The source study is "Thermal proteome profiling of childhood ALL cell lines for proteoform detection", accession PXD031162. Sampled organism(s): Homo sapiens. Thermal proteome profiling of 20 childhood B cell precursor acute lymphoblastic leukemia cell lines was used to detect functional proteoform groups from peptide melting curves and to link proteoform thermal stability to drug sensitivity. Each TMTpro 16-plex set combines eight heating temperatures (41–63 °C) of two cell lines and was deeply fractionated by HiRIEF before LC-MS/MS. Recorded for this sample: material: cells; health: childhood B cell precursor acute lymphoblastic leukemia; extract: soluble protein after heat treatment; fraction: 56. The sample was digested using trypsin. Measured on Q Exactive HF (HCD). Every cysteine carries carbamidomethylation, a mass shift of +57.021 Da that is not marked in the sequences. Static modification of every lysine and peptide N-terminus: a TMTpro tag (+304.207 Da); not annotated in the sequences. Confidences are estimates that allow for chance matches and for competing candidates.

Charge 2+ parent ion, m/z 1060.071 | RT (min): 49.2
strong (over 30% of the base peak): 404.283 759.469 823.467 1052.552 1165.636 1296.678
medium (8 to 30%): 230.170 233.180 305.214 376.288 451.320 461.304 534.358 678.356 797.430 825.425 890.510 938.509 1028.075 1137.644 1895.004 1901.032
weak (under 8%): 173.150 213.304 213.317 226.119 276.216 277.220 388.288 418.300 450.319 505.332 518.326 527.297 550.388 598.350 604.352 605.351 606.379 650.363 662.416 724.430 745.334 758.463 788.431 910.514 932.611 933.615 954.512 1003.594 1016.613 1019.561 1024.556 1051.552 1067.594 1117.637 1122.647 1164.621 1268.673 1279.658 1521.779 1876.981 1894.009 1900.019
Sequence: VGGCFLNLMPQM[Oxidation]K, 99%
Modifications: oxidation on M12
Calculated mass: 2118.1285 Da
Share of listed intensity explained: 79%
Cleavages seen: 11 of 12
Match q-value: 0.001
Protein match: Rho guanine nucleotide exchange factor 7 (ARHGEF7, Q14155)
Neutral mass: 2118.127 Da
Stretches of unproven order: P10-Q11
Matched peaks:
- y4-CH4SO, 759.47
- b8, 1165.64
- y4, 823.47
- b7, 1052.55
- b1, 404.28
- b9, 1296.68
- y1, 451.32
- b5, 825.43
- whole tag, 305.21
- a1, 376.29
- y5-CH4SO, 890.51
- y2-CH4SO, 534.36
- b6, 938.51
- b4, 678.36
- a5, 797.43
- precursor-CH4SO++, 1028.08
- a8, 1137.64
- b2, 461.30
- y5, 954.51
- a7, 1024.56
- a4, 650.36
- a6, 910.51
- b3, 518.33
- y7-CH4SO, 1117.64
- y2, 598.35
- precursor-NH3++, 1051.55
- y6-CH4SO, 1003.59
- y3-CH4SO, 662.42
- y6, 1067.59
- internal PQ, 226.12
- b11, 1521.78
- b9-NH3, 1279.66